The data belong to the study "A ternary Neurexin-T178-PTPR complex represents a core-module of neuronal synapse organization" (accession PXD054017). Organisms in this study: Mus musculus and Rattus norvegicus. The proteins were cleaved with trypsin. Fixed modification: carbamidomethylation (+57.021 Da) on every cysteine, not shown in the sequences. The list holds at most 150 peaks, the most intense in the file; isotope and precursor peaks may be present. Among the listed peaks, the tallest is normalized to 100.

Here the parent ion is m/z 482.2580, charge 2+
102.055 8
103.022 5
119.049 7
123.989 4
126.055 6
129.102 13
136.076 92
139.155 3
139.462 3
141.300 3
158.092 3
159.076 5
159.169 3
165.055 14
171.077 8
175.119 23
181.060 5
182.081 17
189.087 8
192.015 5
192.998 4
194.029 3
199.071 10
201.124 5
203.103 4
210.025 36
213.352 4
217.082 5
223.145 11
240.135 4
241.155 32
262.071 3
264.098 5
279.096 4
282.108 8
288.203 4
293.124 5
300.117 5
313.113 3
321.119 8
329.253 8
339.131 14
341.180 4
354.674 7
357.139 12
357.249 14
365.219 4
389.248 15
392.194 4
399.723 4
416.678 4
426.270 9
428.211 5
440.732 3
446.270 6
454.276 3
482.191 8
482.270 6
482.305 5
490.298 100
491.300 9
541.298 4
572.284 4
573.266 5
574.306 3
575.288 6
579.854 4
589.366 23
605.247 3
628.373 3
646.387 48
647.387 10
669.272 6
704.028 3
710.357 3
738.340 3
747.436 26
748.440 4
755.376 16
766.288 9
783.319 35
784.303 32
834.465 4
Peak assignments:
102.06  a1
158.09  y1-17
175.12  y1
189.09  a2
199.07  b2-18
217.08  b2
288.20  y2
300.12  b3-18
357.14  b4-18
365.22  y7-18^2
389.25  y3
490.30  y4
491.30  y4 isotope
589.37  y5
628.37  y6-18
646.39  y6
647.39  y6 isotope
747.44  y7
748.44  y7 isotope
834.47  y8
Suggested sequence: ESTGVTTLR (prob. 99%)
Formula: C39H70N12O16
Error: -1.9 ppm
Explained intensity: 36%
Backbone bonds with an ion: 8 of 8
Organism: Rattus norvegicus
Order taken from the database: none